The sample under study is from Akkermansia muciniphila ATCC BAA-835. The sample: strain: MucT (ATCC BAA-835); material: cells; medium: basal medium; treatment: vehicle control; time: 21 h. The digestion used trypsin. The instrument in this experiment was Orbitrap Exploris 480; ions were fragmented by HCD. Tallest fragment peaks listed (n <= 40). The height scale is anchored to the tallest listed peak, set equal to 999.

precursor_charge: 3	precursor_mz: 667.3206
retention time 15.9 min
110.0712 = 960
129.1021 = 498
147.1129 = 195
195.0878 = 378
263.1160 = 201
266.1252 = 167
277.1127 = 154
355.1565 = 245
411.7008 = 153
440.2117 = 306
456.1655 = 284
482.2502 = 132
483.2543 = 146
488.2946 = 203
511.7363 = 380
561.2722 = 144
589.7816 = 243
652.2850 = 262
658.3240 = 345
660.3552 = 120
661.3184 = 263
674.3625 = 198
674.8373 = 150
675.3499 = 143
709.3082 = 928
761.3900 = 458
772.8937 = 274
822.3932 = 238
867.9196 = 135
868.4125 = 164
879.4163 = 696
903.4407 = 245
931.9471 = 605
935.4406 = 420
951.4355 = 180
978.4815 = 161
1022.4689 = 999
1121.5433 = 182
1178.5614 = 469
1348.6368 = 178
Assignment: HGASCPVGLGVSC(+71.04)SADRNAK (high, 90%)
Modified residues: propionamide on C13
Molecular formula: C80H134N28O28S2
Share of listed intensity explained: 87%
Protein match: Fumarate hydratase class I (Amuc_2144, B2UPS4)
Position in protein: 306-325
Protein's organism: Akkermansia muciniphila
Precursor neutral mass: 1998.940 Da
Order not shown by the fragments: S4-C5, A15-D16, R17-A19
Fragment annotation: 110.0712 = imm. H, 129.1021 = y1-H2O, 147.1129 = y1, 195.0878 = b2, 266.1252 = b3, 277.1127 = b6++, 355.1565 = b8++, 411.7008 = b9++, 440.2117 = b10++, 456.1655 = b5, 488.2946 = y4, 511.7363 = y9++, 561.2722 = y10++, 589.7816 = y11++, 652.2850 = b7, 661.3184 = p-H2O+++, 674.3625 = y6, 674.8373 = y13++, 709.3082 = b8, 761.3900 = y7, 772.8937 = y15++, 822.3932 = b9, 867.9196 = y17++, 879.4163 = b10, 903.4407 = y18++, 931.9471 = y19++, 935.4406 = y8, 978.4815 = b11, 1022.4689 = y9, 1121.5433 = y10, 1178.5614 = y11